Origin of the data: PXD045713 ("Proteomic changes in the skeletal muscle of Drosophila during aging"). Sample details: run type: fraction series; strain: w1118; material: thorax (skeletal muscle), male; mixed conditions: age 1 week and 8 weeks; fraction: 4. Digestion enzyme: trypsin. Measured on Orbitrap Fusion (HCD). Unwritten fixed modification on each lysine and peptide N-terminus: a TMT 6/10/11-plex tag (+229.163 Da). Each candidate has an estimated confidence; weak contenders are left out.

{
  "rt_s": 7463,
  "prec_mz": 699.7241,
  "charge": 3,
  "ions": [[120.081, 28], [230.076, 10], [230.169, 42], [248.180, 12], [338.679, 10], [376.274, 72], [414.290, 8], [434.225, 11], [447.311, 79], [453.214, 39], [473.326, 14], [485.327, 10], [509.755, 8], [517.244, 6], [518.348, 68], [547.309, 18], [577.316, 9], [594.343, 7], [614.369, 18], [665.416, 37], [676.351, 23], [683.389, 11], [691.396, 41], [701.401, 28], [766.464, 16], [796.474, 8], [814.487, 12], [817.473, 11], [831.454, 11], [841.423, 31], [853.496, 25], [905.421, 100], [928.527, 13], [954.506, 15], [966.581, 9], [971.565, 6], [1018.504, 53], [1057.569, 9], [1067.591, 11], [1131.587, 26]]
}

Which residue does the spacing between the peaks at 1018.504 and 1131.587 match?
It works out to 113.083, which fits leucine or isoleucine (L/I) (residue mass 113.084).

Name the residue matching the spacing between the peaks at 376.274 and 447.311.
Difference 71.037, in line with alanine (A) (residue mass 71.037).

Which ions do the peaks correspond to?
120.081 -> Imm-F, 230.076 -> internal ND, 230.169 -> cleaved tag, 376.274 -> y1, 434.225 -> b2, 447.311 -> y2, 518.348 -> y3, 547.309 -> b3, 665.416 -> y4, 676.351 -> b4, 766.464 -> y5, 841.423 -> b6-CH4SO, 853.496 -> y6, 905.421 -> b6, 954.506 -> b7-CH4SO, 966.581 -> y7, 1018.504 -> b7, 1067.591 -> b8-CH4SO, 1131.587 -> b8

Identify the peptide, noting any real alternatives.
GM(ox)LENDLLLSTFAAK - 99%

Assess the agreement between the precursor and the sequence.
The m/z should be 699.7271 in theory, so the error is -4.2 ppm.

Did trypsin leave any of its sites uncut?
Missed sites: 0.

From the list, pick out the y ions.
y1, y2, y3, y4, y5, y6 and y7.

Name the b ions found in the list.
b2, b3, b4, b6, b7 and b8.